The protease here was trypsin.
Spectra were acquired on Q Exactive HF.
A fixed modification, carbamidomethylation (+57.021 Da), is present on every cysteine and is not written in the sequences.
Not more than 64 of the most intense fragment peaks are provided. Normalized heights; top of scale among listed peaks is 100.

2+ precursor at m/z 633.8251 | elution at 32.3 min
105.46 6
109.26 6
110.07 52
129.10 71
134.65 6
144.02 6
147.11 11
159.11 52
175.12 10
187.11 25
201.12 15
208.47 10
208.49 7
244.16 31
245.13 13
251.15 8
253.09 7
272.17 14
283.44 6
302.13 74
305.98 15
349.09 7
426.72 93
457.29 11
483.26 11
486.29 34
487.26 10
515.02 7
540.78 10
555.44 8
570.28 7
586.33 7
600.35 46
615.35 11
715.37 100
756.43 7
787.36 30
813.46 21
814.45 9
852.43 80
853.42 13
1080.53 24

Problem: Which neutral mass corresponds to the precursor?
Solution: 1265.636 Da, calculated as (m/z − 1.00728) × 2.

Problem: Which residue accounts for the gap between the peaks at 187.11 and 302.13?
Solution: Observed difference: 115.02. Matching residue: aspartate (D). Residue mass: 115.03.

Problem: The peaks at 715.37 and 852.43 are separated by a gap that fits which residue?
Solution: Observed difference: 137.06. Matching residue: histidine (H). Residue mass: 137.06.

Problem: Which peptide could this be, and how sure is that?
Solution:
1) SVDIHDSIQPR, probability 99%

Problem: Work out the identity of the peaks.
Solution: 110.07 (H immonium); 159.11 (a2+); 175.12 (y1+); 187.11 (b2+); 201.12 (internal SI); 251.15 (internal IH); 253.09 (internal HD); 272.17 (y2+); 302.13 (b3+); 426.72 (y7++); 483.26 (y8++); 540.78 (y9++); 600.35 (y5+); 715.37 (y6+); 852.43 (y7+); 1080.53 (y9+)

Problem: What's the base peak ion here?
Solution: The ion observed at m/z 715.37 is y6+. It represents the last 6 residues (DSIQPR), charge 1+.

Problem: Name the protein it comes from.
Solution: Brefeldin A-inhibited guanine nucleotide-exchange protein 1 (ARFGEF1, Q9Y6D6), residues 1569 to 1579.

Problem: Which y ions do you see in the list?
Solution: y1, y2, y5, y6, y7, y8 and y9.

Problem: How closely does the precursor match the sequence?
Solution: The mass error is -0.6 ppm, as the calculated m/z is 633.8255.